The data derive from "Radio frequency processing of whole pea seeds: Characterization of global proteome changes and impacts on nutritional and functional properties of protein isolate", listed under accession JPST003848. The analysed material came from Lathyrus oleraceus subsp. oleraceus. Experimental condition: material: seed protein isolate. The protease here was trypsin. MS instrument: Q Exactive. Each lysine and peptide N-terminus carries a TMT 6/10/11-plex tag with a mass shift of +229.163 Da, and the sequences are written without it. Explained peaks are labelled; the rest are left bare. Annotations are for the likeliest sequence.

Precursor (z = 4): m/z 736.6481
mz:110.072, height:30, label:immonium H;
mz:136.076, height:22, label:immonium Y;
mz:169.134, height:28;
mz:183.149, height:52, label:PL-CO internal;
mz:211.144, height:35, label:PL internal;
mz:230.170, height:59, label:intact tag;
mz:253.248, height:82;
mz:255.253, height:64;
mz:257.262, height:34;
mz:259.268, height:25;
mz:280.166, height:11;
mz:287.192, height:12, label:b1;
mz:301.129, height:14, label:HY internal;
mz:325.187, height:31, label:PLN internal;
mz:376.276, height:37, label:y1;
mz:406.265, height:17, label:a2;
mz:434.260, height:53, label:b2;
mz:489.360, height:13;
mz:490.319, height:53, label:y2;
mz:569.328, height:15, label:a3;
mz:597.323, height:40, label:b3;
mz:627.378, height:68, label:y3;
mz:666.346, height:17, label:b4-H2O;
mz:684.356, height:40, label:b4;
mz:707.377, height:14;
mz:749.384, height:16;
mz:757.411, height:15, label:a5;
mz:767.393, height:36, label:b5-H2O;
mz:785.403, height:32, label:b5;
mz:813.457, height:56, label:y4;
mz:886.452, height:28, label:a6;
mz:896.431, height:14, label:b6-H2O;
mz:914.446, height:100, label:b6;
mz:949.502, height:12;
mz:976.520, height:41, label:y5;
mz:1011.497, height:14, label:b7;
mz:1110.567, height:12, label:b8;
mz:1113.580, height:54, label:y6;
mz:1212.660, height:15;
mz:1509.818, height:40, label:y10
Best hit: GFYSTEPVPLNPSIVHYWHNK
Assignment confidence: 99%
Share of listed intensity explained: 77%
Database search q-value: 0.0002
Protein: ATP-dependent 6-phosphofructokinase (PFK, A0A9D5AMG6)
Residues whose order the peaks leave open: P9-N11, P12-V15